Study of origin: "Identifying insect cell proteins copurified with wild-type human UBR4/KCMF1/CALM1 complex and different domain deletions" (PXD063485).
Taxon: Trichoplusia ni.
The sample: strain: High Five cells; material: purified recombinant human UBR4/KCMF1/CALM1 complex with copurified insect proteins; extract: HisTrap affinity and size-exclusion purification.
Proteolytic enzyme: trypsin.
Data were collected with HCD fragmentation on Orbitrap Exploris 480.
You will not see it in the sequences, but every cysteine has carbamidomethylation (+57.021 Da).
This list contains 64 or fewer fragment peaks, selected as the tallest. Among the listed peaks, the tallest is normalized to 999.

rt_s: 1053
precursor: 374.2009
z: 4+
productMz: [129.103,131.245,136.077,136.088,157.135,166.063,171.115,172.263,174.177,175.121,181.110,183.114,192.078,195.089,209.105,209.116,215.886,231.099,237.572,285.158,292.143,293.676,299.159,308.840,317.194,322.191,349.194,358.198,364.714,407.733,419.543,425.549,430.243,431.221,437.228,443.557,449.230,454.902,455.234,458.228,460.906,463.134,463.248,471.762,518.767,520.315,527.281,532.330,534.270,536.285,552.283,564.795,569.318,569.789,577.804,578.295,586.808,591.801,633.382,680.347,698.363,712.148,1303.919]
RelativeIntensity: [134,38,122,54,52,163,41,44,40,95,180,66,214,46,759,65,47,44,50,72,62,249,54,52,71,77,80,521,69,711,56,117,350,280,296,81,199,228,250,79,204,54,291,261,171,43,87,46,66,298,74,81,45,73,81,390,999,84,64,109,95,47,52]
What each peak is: 175.121 -> y1 +R, 430.243 -> y4 +PTG, 293.676 -> y5++ +R, 358.198 -> y6++ +E, 407.733 -> y7++ +V, 471.762 -> y8++ +Q, 536.285 -> y9++ +E, 586.808 -> y10++ +T, 437.228 -> y11+++ +H, 460.906 -> y12+++ +A, 322.191 -> b3 +LAH, 552.283 -> b5 +TE, 680.347 -> b6 +Q, 569.318 -> y5-NH3, 698.363 -> y6-NH3, 349.194 -> y6-H2O++, 463.248 -> y8-NH3++, 527.281 -> y9-H2O++, 577.804 -> y10-H2O++, 578.295 -> y10-NH3++, 534.270 -> b5-H2O, 157.135 -> a2, 181.110 -> internal-AH-CO, 209.105 -> internal-AH, 231.099 -> internal-TE, 458.228 -> internal-TEQV
Candidates:
#1 LAHTEQVERPTGR - confident, 99%
Mods: none
Elemental formula: C62H104N22O21
Calculated monoisotopic mass: 1492.7746 Da
Precursor error: -0.1 ppm
Explained intensity: 65%
Taxon: Trichoplusia ni
Measured neutral mass: 1492.774 Da
Order not fixed by the main ion series: P10-G12